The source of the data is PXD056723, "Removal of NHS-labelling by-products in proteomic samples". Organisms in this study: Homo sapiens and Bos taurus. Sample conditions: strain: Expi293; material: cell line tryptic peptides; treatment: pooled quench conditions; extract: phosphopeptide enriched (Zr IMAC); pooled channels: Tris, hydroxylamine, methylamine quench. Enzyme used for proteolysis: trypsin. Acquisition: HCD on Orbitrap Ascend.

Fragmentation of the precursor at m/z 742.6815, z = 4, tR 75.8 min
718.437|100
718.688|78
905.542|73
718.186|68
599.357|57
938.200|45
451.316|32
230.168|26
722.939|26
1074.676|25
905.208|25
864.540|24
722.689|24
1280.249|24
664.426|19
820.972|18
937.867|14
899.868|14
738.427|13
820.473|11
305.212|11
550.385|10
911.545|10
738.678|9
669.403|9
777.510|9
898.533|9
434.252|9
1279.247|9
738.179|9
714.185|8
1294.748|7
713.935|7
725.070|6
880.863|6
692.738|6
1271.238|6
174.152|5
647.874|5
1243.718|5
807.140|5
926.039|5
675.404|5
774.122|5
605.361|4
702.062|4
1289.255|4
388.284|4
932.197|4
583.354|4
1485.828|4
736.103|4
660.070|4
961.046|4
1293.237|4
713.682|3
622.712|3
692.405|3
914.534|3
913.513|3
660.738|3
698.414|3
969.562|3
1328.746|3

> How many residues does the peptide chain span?
Peptide length = 15 residues.

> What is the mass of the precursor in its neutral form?
2966.697 Da, obtained as 4 × (m/z − 1.00728).

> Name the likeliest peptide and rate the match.
(tmtpro)-EVK(tmtpro)AEEK(tmtpro)S(ph)PISINVK(tmtpro) (almost certain)

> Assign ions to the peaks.
y1 +K(tmtpro) at 451.316 | y2 +V at 550.385 | y3 +N at 664.426 | y4 +I at 777.510 | y5 +S at 864.540 | y7 +PI at 1074.676 | b1 +(tmtpro)-E at 434.252 | b5(2+) at 583.354 | b6 +E at 1294.748 | b6(2+) at 647.874 | b10(3+) at 702.062 | b8-H3PO4(2+) at 898.533 | precursor-H3PO4(4+) at 718.186 | precursor-H2O(4+) at 738.179 | precursor-NH3(4+) at 738.427 | whole tag at 305.212 | precursor-H3PO4(4+) 13C at 718.437 | precursor-H3PO4(4+) 13C2 at 718.688 | precursor-NH3(4+) 13C at 738.678